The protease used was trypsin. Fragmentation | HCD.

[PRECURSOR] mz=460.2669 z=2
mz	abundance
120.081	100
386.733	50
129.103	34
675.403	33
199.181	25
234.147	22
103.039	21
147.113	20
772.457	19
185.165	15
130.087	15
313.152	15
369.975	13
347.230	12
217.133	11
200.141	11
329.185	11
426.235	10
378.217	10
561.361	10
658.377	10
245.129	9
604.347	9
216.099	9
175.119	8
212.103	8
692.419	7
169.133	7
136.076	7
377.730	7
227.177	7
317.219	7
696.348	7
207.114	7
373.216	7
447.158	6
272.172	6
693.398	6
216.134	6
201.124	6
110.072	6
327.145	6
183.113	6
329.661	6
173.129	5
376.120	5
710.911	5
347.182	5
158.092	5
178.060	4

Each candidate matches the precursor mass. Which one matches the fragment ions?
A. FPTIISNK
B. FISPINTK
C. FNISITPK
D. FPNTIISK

D fits best. Ion types: b and y; matched: 5 for A, 3 for B, 3 for C and 8 for D.

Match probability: 99%
Explained peaks: F immonium = 120.081; y7^2+ = 386.733; y1-18 = 129.103; y6 = 675.403; int II-28 = 199.181; y2 = 234.147; y1 = 147.113; y7 = 772.457; y1-17 = 130.087; int PNT = 313.152; y3 = 347.230; a2 = 217.133; int NTI = 329.185; int PNTI = 426.235; y7-17^2+ = 378.217; y5 = 561.361; y6-17 = 658.377; b2 = 245.129; int NT = 216.099; int PN = 212.103; y7-18^2+ = 377.730; int II = 227.177; y2-18 = 216.134; int IS = 201.124; int IS-18 = 183.113; int IS-28 = 173.129